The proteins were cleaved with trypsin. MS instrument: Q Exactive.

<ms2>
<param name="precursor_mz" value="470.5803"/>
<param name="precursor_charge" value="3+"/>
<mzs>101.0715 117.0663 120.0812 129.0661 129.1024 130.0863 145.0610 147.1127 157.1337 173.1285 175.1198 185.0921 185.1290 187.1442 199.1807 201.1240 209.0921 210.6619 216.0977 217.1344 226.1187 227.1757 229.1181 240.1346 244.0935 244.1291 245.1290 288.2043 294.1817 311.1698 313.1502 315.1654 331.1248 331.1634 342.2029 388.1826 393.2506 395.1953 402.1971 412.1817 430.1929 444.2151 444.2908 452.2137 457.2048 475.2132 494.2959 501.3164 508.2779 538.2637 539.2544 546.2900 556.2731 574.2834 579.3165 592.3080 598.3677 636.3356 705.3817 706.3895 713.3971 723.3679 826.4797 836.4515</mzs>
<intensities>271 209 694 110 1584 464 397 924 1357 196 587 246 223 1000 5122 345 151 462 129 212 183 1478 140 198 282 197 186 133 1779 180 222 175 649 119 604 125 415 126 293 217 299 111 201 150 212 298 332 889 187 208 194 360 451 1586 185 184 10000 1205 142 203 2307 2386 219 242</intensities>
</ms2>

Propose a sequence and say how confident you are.
DKGSSVISGADVFK
Est. probability: 0.98
Other possibilities: none in contention

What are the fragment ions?
120.0812 is F immonium; 129.1024 is y1-H2O; 130.0863 is y1-NH3; 147.1127 is y1; 216.0977 is internal SGA; 226.1187 is b2-H2O; 244.0935 is internal GAD; 244.1291 is b2; 294.1817 is y2; 331.1248 is internal SGAD; 331.1634 is internal GSSV; 388.1826 is b4; 393.2506 is y3; 457.2048 is b5-H2O; 475.2132 is b5; 508.2779 is y4; 546.2900 is y11-H2O²⁺; 556.2731 is b6-H2O; 574.2834 is b6; 579.3165 is y5; 636.3356 is y6; 723.3679 is y7; 836.4515 is y8

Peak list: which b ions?
b2, b4, b5 and b6.

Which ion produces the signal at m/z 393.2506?
At m/z 393.2506: y3, corresponding to the last 3 residues (VFK), charge 1+.